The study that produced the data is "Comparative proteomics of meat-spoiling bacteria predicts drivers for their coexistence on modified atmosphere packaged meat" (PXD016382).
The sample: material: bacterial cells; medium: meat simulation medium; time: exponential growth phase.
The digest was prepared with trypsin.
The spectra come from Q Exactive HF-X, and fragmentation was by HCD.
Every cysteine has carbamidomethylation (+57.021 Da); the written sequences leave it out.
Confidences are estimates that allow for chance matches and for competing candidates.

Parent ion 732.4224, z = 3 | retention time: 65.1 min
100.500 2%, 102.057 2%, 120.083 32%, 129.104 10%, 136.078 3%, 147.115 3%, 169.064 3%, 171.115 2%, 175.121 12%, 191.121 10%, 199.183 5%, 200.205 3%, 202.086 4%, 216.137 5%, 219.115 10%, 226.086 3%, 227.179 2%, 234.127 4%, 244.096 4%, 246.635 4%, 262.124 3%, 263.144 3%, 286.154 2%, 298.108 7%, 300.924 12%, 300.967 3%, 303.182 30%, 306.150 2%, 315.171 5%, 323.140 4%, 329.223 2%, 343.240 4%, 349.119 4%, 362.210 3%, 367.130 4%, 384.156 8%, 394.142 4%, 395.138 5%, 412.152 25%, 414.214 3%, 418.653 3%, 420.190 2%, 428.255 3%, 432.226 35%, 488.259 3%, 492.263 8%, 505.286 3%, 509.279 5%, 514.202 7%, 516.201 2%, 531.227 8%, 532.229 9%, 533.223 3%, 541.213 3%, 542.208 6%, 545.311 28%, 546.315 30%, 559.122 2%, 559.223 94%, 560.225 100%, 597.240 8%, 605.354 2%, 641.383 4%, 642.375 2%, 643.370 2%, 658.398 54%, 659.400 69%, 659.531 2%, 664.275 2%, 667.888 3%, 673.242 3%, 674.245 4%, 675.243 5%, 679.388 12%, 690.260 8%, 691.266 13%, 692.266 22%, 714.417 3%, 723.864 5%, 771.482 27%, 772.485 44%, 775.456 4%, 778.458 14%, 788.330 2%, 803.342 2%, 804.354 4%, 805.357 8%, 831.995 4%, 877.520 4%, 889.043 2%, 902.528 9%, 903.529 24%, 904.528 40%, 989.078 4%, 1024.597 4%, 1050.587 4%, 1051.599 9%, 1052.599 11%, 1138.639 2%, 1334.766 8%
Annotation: 147.12 y1, 362.21 y4, 509.28 y5, 679.39 y7, 778.46 y8, 877.52 y9, 1024.60 y10, 1138.64 y11, 1334.77 y13, 667.89 y13++, 775.46 y15++, 832.00 y16++, 989.08 y19++, 219.12 b2, 306.15 b3, 420.19 b4, 129.10 y1-H2O, 191.12 a2, 120.08 Imm-F
Putative IDs:
* FASNIISKPVNFVVGIFSGAK (highly likely, 90%)
Elemental formula: C104H163N25O27
Calculated mass: 2194.2150 Da
Explained intensity: 13%
Backbone bonds with an ion: 14 of 20
Protein: Cell shape-determining protein MreC (mreC, A0A1D2KDT8)
Position in protein: 47-67
Organism: Brochothrix thermosphacta
Peptide ends: one end was not made by the enzyme
Order not shown by the fragments: F1-A2, S7-K8, P9-V10, G15-I16, S18-A20